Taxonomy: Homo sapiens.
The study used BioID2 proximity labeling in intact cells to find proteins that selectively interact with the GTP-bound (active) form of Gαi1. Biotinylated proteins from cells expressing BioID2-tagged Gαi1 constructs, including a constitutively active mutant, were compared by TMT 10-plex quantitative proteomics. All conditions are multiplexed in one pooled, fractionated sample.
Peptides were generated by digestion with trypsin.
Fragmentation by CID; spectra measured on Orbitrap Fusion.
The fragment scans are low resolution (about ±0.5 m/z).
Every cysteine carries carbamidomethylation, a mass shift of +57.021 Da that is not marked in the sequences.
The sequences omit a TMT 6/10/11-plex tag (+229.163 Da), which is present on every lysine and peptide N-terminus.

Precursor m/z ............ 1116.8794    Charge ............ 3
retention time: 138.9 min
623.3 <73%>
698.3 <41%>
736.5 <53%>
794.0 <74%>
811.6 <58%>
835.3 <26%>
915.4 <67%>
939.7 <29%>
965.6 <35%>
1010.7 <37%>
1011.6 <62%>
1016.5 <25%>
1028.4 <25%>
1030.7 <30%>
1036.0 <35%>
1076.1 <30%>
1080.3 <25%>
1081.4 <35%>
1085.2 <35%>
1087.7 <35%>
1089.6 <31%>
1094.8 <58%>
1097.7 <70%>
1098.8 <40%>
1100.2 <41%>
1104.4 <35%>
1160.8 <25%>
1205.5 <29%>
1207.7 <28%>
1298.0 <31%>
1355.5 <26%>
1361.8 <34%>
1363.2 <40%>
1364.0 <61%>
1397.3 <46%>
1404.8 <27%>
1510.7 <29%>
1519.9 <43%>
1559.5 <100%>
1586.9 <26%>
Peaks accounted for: 623.3 = y(5), 736.5 = y(12)^2, 1586.9 = y(13), 794.0 = y(13)^2, 915.4 = y(15)^2, 1205.5 = y(21)^2, 1361.8 = y(24)^2, 1397.3 = y(25)^2, 1510.7 = y(27)^2, 811.6 = b(6), 1010.7 = b(8), 1097.7 = b(9), 1404.8 = b(12), 1519.9 = b(13), 1364.0 = b(23)^2, 1559.5 = b(26)^2, 939.7 = b(7) or b(16)^2, 1098.8 = b(9) M+1
Match: VQVAALQASPPLDQDDRAFEVMDEFDGR
Estimated probability: 99%
Elemental formula: C142[13C]4H227N38[15N]O49S | Precursor mass error: -3.9 ppm | Share of listed intensity explained: 54% | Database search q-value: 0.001 | From protein: Tight junction protein 2 (TJP2, Q9UDY2)